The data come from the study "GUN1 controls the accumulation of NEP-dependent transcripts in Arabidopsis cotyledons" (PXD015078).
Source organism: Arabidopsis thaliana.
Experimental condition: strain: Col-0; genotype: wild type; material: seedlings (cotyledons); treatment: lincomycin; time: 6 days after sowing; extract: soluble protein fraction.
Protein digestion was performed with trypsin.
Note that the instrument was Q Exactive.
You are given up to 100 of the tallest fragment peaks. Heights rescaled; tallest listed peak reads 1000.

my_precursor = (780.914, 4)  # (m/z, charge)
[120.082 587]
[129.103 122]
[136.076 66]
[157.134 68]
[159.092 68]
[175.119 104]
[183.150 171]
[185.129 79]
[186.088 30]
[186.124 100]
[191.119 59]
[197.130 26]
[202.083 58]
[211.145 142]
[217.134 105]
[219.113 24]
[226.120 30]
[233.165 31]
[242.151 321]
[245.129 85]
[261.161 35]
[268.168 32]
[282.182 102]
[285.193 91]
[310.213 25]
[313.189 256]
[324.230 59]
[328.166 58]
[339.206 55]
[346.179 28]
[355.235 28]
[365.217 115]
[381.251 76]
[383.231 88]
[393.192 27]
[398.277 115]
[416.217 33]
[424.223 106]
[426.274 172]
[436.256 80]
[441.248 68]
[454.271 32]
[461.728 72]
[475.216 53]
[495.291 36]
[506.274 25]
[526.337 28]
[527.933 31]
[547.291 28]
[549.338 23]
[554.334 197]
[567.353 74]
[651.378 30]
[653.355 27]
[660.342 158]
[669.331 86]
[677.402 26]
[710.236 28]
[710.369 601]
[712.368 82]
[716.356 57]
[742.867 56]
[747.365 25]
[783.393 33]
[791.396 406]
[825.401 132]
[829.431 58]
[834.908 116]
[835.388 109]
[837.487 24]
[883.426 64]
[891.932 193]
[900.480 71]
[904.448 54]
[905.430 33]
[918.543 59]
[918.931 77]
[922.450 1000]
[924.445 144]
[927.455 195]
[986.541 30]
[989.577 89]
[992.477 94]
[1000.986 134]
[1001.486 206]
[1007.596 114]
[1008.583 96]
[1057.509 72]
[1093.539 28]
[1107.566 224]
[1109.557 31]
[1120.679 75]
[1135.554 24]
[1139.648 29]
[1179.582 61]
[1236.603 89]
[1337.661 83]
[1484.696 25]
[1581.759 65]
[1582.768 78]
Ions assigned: 175.119: y1 +R | 393.192: y3 +SM | 506.274: y4 +L | 653.355: y5 +F | 710.369: y6 +G | 825.401: y7 +N[Deamidated] | 922.450: y8 +P | 461.728: y8++ | 1107.566: y10 +GK | 1236.603: y11 +E | 1337.661: y12 +T | 669.331: y12++ | 742.867: y13++ +F | 1581.759: y14 +P | 791.396: y14++ | 527.933: y14+++ | 834.908: y15++ +S | 891.932: y16++ +N | 927.455: y17++ +A | 1000.986: y18++ +F | 242.151: b3 +AGL | 313.189: b4 +A | 426.274: b5 +L | 554.334: b6 +Q | 651.378: b7 +P | 1007.596: b11 | 1120.679: b12 +L | 245.129: y4-NH3++ | 904.448: y8-H2O | 905.430: y8-NH3 | 883.426: y16-NH3++ | 918.931: y17-NH3++ | 992.477: y18-NH3++ | 918.543: b10-H2O | 989.577: b11-H2O | 285.193: a4 | 398.277: a5 | 526.337: a6 | 157.134: internal LA-CO | 183.150: internal PI-CO | 185.129: internal LA | 186.088: internal AN | 186.124: internal GK | 191.119: internal FA-CO | 202.083: internal NS | 211.145: internal PI | 219.113: internal FA | 226.120: internal QP | 233.165: internal LF-CO | 261.161: internal LF | 282.182: internal PIA | 328.166: internal PFT-H2O | 339.206: internal LQP | 346.179: internal PFT | 355.235: internal GLAL | 383.231: internal PIAT | 416.217: internal TEGK | 454.271: internal PIATA | 567.353: internal PIATAL | 660.342: internal PFTEGK | 120.082: Imm-F | 1001.486: y18++ M+1 | 1582.768: y14 M+1
Assignment: AGLALQPIATALFANSPFTEGKPN[Deamidated]GFLSMR [confident]
Modified residues: deamidation on N24; Elemental formula: C142H222N36O41S; Monoisotopic mass: 3119.6114 Da; Intensity explained: 79%; Backbone bonds with an ion: 22 of 29; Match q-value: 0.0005; Observed mass: 3119.627 Da; Residues the ladder does not order: A1-L3, I8-A11, G21-K22, S28-M29